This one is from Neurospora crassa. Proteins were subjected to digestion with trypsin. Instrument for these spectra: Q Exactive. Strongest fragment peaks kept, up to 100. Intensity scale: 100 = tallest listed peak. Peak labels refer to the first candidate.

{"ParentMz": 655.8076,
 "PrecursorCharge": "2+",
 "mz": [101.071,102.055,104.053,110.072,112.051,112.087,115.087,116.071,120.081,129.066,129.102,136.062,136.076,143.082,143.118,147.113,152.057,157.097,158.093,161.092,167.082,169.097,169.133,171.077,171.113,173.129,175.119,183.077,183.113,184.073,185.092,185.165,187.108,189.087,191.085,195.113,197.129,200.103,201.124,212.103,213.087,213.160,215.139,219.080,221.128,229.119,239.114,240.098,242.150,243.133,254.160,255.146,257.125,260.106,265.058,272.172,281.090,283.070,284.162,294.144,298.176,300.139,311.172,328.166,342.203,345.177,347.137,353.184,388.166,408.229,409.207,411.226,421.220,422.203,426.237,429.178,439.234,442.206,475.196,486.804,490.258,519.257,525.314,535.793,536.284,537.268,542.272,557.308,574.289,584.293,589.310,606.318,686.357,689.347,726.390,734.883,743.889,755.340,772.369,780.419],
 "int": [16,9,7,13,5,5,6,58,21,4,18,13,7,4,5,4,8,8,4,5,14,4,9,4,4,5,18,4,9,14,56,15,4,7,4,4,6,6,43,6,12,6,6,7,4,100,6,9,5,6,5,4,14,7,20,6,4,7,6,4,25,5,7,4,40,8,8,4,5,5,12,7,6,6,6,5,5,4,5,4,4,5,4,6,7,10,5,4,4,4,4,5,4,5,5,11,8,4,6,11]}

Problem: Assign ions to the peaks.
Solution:
  101.071 Imm-Q
  102.055 Imm-E
  104.053 Imm-M
  116.071 y1
  185.092 y2-H3PO4
  201.124 a2
  229.119 b2
  265.058 y2-H2O
  283.070 y2
  298.176 y3-H3PO4
  342.203 b3
  347.137 internal SMQ
  388.166 internal MQQ
  426.237 y4-H3PO4
  475.196 internal SMQQ
  772.369 y7-H3PO4

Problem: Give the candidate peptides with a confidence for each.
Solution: VELVSMQQLS(+79.97)P
Estimated probability: 0.99
Other contenders: nothing close

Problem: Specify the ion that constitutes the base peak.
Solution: The peak at m/z 229.119 belongs to b2, i.e. the first 2 residues (VE), charge 1+.

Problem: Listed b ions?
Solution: b2 and b3.